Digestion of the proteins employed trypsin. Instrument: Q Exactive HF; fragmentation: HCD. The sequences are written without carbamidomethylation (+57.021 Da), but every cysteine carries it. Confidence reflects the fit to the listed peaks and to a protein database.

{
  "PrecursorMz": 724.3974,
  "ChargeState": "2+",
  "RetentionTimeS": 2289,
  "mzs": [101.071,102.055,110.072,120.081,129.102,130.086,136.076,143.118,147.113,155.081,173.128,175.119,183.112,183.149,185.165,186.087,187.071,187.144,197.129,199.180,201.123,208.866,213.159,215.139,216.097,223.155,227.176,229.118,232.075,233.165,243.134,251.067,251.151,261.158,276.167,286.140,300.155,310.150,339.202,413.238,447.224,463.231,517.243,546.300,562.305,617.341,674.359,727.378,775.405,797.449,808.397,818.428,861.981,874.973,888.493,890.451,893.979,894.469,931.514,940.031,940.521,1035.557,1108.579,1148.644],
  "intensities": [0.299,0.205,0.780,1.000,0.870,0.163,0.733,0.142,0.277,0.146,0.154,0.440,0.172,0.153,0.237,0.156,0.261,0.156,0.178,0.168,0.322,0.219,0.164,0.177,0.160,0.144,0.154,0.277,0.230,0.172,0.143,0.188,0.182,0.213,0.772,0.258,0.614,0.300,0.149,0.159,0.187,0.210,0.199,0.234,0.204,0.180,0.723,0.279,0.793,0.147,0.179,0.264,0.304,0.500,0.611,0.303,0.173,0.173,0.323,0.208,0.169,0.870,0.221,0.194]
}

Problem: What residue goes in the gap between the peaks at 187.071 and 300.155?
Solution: A residue mass of 113.084, that of leucine or isoleucine (L/I), matches the observed gap of 113.084.

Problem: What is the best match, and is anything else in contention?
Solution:
1) GEIIFLTGAGSGIGR - confident

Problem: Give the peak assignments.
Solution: y1 +R = 175.119, y6 = 546.300, y7 +A = 617.341, y8 +G = 674.359, y9 +T = 775.405, y10 +L = 888.493, y11 +F = 1035.557, y12 +I = 1148.644, b2 +GE = 187.071, b3 +I = 300.155, b4 +I = 413.238, internal-GAG = 186.087, internal-AGS = 216.097, Imm-E = 102.055, Imm-F = 120.081

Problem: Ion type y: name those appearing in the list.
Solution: y1, y6, y7, y8, y9, y10, y11 and y12.

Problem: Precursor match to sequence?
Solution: Calculated m/z 724.3988 implies an error of -2.0 ppm.